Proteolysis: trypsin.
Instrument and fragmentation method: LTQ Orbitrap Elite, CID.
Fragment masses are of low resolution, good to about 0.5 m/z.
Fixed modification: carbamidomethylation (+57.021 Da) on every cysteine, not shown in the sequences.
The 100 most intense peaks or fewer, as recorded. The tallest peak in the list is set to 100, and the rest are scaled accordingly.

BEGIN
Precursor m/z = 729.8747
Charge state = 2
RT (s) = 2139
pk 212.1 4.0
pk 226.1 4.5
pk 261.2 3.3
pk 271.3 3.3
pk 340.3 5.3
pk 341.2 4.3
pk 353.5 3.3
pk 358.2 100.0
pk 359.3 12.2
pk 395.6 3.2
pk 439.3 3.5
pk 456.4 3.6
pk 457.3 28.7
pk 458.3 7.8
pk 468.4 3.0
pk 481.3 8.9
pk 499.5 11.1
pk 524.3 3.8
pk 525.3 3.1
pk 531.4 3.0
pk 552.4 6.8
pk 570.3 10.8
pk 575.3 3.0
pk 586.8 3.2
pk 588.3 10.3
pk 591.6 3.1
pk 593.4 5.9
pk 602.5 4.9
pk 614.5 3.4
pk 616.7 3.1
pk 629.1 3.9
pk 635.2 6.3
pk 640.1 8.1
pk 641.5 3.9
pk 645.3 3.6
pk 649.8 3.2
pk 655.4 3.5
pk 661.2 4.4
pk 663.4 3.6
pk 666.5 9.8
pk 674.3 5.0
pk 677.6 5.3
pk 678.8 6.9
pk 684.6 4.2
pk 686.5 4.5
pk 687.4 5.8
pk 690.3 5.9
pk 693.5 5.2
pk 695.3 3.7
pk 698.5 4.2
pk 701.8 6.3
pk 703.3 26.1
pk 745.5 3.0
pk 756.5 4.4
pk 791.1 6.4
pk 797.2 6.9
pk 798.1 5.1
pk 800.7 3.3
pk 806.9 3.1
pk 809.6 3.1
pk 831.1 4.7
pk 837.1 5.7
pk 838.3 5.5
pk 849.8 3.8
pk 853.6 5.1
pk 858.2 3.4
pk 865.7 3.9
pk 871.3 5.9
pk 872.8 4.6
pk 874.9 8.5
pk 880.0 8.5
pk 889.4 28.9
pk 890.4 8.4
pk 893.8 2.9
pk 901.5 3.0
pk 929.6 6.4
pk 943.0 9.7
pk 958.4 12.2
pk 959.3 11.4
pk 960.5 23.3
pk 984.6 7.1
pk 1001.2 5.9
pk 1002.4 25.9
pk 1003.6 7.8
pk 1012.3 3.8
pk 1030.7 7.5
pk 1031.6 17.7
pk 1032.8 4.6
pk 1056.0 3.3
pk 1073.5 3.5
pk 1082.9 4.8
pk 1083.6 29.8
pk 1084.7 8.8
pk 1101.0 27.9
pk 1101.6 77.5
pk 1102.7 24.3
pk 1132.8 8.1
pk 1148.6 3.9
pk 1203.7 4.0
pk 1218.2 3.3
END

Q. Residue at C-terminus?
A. K, lysine.

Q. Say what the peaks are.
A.
y2 +NK	261.2
y3 +P	358.2
y4 +V	457.3
y5 +M	588.3
y6 +D	703.3
y7 +W	889.4
y8 +A	960.5
y9 +A	1031.6
b8	756.5
b10 +DM	1002.4
b11 +V	1101.6
y3-H2O	340.3
b6-H2O	481.3
b7-H2O	552.4
b11-H2O	1083.6
b7 or y5-H2O	570.3
y3 M+1	359.3
y4 M+1	458.3
y7 M+1	890.4
y9 M+1	1032.8
b11-H2O M+1	1084.7
b11 M+1	1102.7

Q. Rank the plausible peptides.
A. AAIATAAWDMVPNK (prob. 99%)

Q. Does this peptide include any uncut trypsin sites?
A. None present.

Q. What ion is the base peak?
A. The ion observed at m/z 358.2 is y3. It represents the last 3 residues (PNK), charge 1+.

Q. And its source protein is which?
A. Alginate export domain-containing protein (MXAN_0219, Q1DFS2, Myxococcus xanthus), residues 513 to 526.

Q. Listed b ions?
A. b8, b10 and b11.